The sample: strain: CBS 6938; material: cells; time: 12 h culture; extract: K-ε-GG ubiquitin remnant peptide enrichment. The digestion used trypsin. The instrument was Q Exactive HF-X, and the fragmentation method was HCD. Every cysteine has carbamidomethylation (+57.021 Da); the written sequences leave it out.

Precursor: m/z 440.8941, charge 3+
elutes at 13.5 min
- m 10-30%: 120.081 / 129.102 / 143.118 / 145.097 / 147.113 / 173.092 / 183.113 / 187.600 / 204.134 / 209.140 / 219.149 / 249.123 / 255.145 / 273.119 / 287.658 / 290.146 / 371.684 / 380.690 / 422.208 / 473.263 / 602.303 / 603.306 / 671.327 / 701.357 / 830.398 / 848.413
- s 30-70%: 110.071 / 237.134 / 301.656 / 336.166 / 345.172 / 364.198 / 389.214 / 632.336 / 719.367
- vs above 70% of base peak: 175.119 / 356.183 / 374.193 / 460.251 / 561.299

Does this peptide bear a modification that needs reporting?
No.

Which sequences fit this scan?
HVHVESATAVDR (prob. 99%)

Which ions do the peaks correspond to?
ion	m/z
y(1)	175.12
y(2)	290.15
y(3)	389.21
y(4)	460.25
y(5)	561.30
y(6)	632.34
y(7)	719.37
y(8)	848.41
b(2)	237.13
b(3)	374.19
b(3)++	187.60
b(4)	473.26
b(5)	602.30
b(5)++	301.66
b(6)++	345.17
b(7)++	380.69
y(2)-NH3	273.12
y(7)-H2O	701.36
y(8)-H2O	830.40
b(3)-H2O	356.18
b(6)-H2O	671.33
b(6)-H2O++	336.17
b(7)-H2O++	371.68
b(8)-H2O++	422.21
a(2)	209.14
internal AT-CO	145.10
internal AT	173.09
H immonium	110.07